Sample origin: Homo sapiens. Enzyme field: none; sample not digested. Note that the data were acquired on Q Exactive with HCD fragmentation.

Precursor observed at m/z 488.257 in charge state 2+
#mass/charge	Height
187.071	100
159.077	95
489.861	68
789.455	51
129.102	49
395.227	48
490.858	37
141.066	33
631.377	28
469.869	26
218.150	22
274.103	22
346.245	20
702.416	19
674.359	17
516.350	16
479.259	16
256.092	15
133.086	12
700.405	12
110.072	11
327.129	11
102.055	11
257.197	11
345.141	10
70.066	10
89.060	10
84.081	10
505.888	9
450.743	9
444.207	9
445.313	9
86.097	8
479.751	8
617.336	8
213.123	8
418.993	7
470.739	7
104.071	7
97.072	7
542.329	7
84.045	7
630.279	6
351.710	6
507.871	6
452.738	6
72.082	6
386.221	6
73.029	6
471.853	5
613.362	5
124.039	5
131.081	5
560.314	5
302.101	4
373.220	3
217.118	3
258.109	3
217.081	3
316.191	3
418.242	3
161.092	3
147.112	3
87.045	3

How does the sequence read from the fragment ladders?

Taking the precursor at m/z 488.257 with its charge of 2+, we get a neutral mass of 974.499 Da.

Reading from the C-terminal end, the y series starts at water plus a proton (19.018):
y2 218.150: +199.132 = possibly A + K
y3 346.245: +128.095 = K
y4 445.313: +99.068 = V
y5 516.350: +71.037 = A
y6 631.377: +115.027 = D
y7 702.416: +71.039 = A
Final y -> MH+: 273.09 = a stretch that the mass alone does not identify

b fragments, read from the N-terminus, starting with one proton (1.007):
b ion 187.071: +186.064 = possibly W, or A + D, or E + G
b ion 274.103: +87.032 = S
b ion 345.141: +71.038 = A
b ion 630.279: +285.138 = possibly E + R, or V + W
Step from the final b ion to the whole peptide (MH+ - H2O): 327.22 = a stretch that the mass alone does not identify

That gives [186.064]SADAVK[199.132]; these steps do not settle the rest.

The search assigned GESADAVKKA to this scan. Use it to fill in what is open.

186.064 = GE (calculated 186.064)
199.132 = KA (calculated 199.132)
The whole peptide comes to 974.503 Da, against 974.499 measured.

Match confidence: firm, 99%
Ions assigned: 218.150 y2, 346.245 y3, 445.313 y4, 516.350 y5, 631.377 y6, 316.191 y6²⁺, 702.416 y7, 351.710 y7²⁺, 395.227 y8²⁺, 187.071 b2, 274.103 b3, 345.141 b4, 630.279 b7, 613.362 y6-H2O, 386.221 y8-H2O²⁺, 450.743 y9-H2O²⁺, 256.092 b3-H2O, 327.129 b4-H2O, 159.077 a2, 479.259 parent-H2O²⁺, 217.081 ES internal, 257.197 KK internal, 258.109 ADA internal, 72.082 imm. V, 84.045 imm. E-H2O, 84.081 imm. K-NH3, 102.055 imm. E